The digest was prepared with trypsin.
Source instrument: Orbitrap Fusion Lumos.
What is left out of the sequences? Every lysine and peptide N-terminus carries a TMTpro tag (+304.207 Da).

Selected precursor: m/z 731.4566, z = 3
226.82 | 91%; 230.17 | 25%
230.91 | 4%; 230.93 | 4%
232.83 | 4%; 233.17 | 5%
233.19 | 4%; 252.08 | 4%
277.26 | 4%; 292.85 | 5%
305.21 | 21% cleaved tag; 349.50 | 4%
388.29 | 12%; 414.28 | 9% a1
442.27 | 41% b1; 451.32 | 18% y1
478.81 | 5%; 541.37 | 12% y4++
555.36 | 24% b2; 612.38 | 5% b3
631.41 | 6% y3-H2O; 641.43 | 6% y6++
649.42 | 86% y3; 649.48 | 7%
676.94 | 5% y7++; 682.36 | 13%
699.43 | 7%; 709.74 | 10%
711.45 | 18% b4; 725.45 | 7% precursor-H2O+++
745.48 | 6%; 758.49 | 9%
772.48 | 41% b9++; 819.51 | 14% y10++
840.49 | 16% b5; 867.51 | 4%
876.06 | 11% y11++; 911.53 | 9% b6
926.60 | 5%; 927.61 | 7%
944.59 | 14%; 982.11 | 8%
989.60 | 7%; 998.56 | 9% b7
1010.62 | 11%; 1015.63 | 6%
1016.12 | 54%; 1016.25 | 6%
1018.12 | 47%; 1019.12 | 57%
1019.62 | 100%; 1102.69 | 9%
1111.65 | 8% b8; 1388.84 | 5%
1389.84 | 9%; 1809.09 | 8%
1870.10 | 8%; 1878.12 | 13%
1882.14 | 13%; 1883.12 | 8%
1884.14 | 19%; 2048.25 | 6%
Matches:
1. HLGVEASLKPTK | very high
Modified residues: only the fixed ones; Elemental formula: C81[13C]21H173N19[15N]6O26; Error: -1.4 ppm; Neutral mass: 2191.348 Da